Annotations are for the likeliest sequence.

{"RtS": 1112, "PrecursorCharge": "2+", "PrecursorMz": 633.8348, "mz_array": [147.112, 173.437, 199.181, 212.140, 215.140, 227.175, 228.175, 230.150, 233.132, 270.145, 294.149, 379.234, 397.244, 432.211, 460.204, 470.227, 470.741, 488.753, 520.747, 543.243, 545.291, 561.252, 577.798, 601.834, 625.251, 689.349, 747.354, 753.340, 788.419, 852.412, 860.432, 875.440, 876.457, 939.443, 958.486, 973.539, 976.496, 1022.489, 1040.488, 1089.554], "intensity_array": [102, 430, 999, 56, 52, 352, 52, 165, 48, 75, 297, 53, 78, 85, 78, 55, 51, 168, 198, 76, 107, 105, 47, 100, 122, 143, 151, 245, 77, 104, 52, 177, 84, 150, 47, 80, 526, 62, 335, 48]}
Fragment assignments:
m/z 147.112: y1 +K
m/z 294.149: y2 +M[+15.9949]
m/z 625.251: y5 +ESD
m/z 753.340: y6 +K
m/z 852.412: y7 +V
m/z 939.443: y8 +S
m/z 470.227: y8^2
m/z 1040.488: y9 +T
m/z 520.747: y9^2
m/z 227.175: b2 +LI
m/z 230.150: y2-CH4SO
m/z 432.211: y4-CH4SO
m/z 561.252: y5-CH4SO
m/z 689.349: y6-CH4SO
m/z 788.419: y7-CH4SO
m/z 875.440: y8-CH4SO
m/z 976.496: y9-CH4SO
m/z 1022.489: y9-H2O
m/z 488.753: y9-CH4SO^2
m/z 397.244: b4-H2O
m/z 199.181: a2
m/z 601.834: p-CH4SO^2
m/z 215.140: IT internal
m/z 460.204: KESD internal
Best hit: LITSVKESDM[+15.9949]K (0.99)
Formula: C53H95N13O20S
Theoretical neutral mass: 1265.6537 Da
Bonds covered: 7 of 10
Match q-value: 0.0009
Organism: Clostridioides difficile

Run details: Species sampled: Clostridioides difficile 630. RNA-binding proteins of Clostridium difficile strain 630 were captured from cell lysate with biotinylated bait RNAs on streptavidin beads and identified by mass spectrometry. Digestion: trypsin. MS2 spectra: HCD, acquired on Orbitrap Fusion.